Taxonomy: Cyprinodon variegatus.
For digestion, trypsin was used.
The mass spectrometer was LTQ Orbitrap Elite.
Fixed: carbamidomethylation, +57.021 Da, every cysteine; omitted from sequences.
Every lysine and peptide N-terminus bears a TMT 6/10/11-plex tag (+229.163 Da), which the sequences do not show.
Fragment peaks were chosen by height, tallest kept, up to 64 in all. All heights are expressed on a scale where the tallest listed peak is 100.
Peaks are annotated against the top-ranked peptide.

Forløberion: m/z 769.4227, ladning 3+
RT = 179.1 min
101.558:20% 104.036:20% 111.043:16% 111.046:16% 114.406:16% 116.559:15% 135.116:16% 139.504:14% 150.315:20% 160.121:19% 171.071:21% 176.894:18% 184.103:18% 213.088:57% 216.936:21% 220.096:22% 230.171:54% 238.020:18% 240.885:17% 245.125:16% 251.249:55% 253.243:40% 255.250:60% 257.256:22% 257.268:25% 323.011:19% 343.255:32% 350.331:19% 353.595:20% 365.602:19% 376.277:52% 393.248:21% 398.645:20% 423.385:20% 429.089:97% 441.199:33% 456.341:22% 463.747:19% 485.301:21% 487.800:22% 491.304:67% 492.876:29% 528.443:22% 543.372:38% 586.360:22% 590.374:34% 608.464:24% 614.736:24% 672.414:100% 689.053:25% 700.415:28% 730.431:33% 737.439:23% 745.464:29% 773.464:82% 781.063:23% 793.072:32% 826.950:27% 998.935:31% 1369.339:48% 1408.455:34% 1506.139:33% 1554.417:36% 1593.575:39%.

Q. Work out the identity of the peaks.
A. 376.28 [y1], 491.30 [y2], 590.37 [y3], 737.44 [y4], 343.26 [b1], 456.34 [b2], 543.37 [b3], 672.41 [b4], 773.46 [b5], 745.46 [a5], 441.20 [internal-PDLD], 230.17 [intact tag]

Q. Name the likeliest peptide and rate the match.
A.
1. LLSETPDLDLDQFVDK (confident, 99%)

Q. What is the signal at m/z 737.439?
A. m/z 737.439 represents y4, namely the last 4 residues (FVDK), charge 1+.

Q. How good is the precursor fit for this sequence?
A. The m/z should be 769.4226 in theory, so the error is +0.2 ppm.